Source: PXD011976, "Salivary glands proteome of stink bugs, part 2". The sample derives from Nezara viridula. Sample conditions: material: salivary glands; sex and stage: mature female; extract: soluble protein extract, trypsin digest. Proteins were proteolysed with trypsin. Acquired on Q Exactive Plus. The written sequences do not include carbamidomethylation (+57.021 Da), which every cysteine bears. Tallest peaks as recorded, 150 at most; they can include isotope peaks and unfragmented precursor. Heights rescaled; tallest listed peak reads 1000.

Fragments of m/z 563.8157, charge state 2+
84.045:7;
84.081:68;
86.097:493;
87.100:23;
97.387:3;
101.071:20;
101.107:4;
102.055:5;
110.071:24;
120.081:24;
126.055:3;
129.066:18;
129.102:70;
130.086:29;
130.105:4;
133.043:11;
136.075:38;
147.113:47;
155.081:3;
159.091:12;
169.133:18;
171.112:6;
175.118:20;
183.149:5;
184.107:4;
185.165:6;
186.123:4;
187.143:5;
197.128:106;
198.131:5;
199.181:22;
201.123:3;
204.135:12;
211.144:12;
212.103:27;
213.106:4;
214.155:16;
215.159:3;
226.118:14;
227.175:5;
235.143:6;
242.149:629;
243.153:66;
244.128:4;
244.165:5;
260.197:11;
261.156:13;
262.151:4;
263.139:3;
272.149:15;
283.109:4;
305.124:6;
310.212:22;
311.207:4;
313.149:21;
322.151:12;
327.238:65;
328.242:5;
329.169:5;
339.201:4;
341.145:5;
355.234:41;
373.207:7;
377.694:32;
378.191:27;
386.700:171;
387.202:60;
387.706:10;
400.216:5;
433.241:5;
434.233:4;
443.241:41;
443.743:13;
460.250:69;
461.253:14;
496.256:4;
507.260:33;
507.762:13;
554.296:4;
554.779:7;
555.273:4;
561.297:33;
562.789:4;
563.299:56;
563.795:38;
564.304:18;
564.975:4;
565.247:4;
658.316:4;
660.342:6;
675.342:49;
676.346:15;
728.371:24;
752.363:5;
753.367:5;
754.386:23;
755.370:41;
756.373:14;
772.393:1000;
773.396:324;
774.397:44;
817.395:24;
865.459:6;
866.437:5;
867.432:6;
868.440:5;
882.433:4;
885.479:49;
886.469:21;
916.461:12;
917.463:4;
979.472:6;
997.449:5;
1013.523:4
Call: GALLPNTPTSR
Probability correct: 0.99
Chemical formula: C48H83N15O16 | Monoisotopic mass: 1125.6142 Da | Share of listed intensity explained: 78% | Bonds covered: 8 of 10 | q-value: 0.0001 | Protein match: RRM domain-containing protein (NEZAVI_LOCUS5949, A0A9P0H5C6) | Precursor neutral mass: 1125.617 Da
Peak assignments: 86.097 (immonium L/I), 87.100 (immonium L/I iso1), 101.071 (a2), 129.066 (b2), 175.118 (y1), 183.149 (int(LP-CO)), 184.107 (int(PN-CO)), 199.181 (int(LL-CO)), 211.144 (int(LP)), 212.103 (int(PN)), 213.106 (int(PN) iso1), 214.155 (a3), 215.159 (a3 iso1), 227.175 (int(LL)), 242.149 (b3), 243.153 (b3 iso1), 262.151 (y2), 272.149 (y5-H2O^2), 313.149 (int(PNT)), 327.238 (a4), 328.242 (a4 iso1), 329.169 (y6-H2O^2), 355.234 (b4), 377.694 (y7-H2O^2), 378.191 (y7-NH3^2), 386.700 (y7^2), 387.202 (y7^2 iso1), 387.706 (y7^2 iso2), 434.233 (y8-H2O^2), 443.241 (y8^2), 443.743 (y8^2 iso1), 460.250 (y4), 461.253 (y4 iso1), 561.297 (y5), 658.316 (y6-NH3), 675.342 (y6), 676.346 (y6 iso1), 754.386 (y7-H2O), 755.370 (y7-NH3), 756.373 (y7-NH3 iso1), 772.393 (y7), 773.396 (y7 iso1), 774.397 (y7 iso2), 885.479 (y8)